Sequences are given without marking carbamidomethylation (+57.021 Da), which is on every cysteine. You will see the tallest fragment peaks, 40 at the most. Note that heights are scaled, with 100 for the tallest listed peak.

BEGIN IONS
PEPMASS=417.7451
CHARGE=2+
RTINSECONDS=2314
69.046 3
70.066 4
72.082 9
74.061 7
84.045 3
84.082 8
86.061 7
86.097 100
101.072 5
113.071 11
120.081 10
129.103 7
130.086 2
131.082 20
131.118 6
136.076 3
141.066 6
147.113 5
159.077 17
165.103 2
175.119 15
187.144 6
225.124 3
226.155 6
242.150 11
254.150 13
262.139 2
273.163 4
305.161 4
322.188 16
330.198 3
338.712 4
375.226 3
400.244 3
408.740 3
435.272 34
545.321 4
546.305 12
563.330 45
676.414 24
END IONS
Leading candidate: GTLQLFR
Posterior probability: 99%
Modified residues: none
Elemental formula: C38H63N11O10
Calculated mass: 833.4759 Da
Intensity explained: 79%
Cleavages seen: 5 of 6
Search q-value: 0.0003
Protein: D-amino acid dehydrogenase (dadA, Q7N3Z6)
Species: Photorhabdus laumondii
Precursor neutral mass: 833.476 Da
Fragment annotation: [(175.12, "y1 +R"), (322.19, "y2 +F"), (435.27, "y3 +L"), (563.33, "y4 +Q"), (676.41, "y5 +L"), (338.71, "y5²⁺"), (159.08, "b2 +GT"), (305.16, "y2-NH3"), (545.32, "y4-H2O"), (546.31, "y4-NH3"), (330.20, "y5-NH3²⁺"), (141.07, "b2-H2O"), (254.15, "b3-H2O"), (131.08, "a2"), (408.74, "prec-H2O²⁺"), (242.15, "internal LQ"), (74.06, "immonium T"), (84.05, "immonium Q-NH3"), (86.10, "immonium L/I"), (101.07, "immonium Q"), (120.08, "immonium F")]

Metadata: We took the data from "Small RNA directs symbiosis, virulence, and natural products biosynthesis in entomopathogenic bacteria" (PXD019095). Sample origin: Photorhabdus laumondii. Proteins were digested with trypsin. Instrument = Q Exactive.